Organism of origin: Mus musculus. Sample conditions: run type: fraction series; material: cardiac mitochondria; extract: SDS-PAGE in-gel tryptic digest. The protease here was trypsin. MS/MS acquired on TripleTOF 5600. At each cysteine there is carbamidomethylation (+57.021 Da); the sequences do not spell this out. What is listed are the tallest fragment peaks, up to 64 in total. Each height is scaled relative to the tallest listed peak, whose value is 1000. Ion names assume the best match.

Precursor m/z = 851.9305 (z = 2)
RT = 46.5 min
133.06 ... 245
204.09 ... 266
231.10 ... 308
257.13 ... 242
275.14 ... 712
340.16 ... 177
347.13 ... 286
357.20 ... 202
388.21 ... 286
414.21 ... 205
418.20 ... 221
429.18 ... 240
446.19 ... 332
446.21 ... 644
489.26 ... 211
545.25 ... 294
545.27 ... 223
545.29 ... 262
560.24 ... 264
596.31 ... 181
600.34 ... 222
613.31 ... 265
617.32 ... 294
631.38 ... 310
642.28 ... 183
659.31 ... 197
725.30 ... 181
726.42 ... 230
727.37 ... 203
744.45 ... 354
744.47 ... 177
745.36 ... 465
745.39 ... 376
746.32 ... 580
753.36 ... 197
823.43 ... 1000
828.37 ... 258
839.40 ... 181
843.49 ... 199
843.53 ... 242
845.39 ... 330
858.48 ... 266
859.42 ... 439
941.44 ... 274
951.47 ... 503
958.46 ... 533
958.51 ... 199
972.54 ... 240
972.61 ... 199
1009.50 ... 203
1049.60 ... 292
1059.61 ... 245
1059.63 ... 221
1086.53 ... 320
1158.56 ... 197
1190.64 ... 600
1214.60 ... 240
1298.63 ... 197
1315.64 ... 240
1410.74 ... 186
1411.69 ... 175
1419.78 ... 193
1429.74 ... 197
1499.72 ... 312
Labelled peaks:
- y(4)+, 388.21
- y(5)+, 489.26
- y(6)+, 617.32
- y(9)+, 958.51
- b(3)+, 347.13
- b(7)+, 745.36
- b(10)+, 1086.53
- b(11)+, 1214.60
- b(12)+, 1315.64
- b(14)+, 1499.72
- y(14)-NH3+, 1410.74
- b(12)-NH3+, 1298.63
Suggested sequence: M(ox)QAEVVAQGRQTPSGK
Confidence: 0.90
Modifications: oxidation on M1
Matched intensity: 17%
Organism: Mus musculus